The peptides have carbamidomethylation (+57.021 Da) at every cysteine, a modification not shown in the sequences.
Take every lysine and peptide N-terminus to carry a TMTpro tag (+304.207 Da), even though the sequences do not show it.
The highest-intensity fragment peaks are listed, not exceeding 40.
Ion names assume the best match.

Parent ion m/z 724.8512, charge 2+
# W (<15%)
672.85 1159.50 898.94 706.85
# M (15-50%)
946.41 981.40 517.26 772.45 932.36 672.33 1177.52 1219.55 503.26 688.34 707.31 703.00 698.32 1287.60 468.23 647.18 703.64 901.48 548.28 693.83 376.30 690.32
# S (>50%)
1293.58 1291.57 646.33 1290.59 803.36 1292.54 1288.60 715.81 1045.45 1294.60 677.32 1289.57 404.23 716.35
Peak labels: 517.26 (y5); 646.33 (y6 +E); 981.40 (y9 +GYD); 468.23 (b1 +Y); 688.34 (b3 +GY); 803.36 (b4 +D); 932.36 (b5 +E); 1177.52 (b8 +SSA); 1159.50 (b8-H2O); 715.81 (parent-H2O++); 647.18 (y6 iso1)
Candidate peptides: {"YGYDESSAPR": "99%"}
Precursor error: -1.8 ppm; Share of listed intensity explained: 29%; Bonds covered: 5 of 9

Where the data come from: The sample was prepared from Streptomyces formicae. Experimental condition: material: whole-cell biomass; medium: SFM agar; time: 5 days growth. The protease used was trypsin. Acquired on Orbitrap Eclipse with CID. Fragment masses are of low resolution, good to about 0.5 m/z.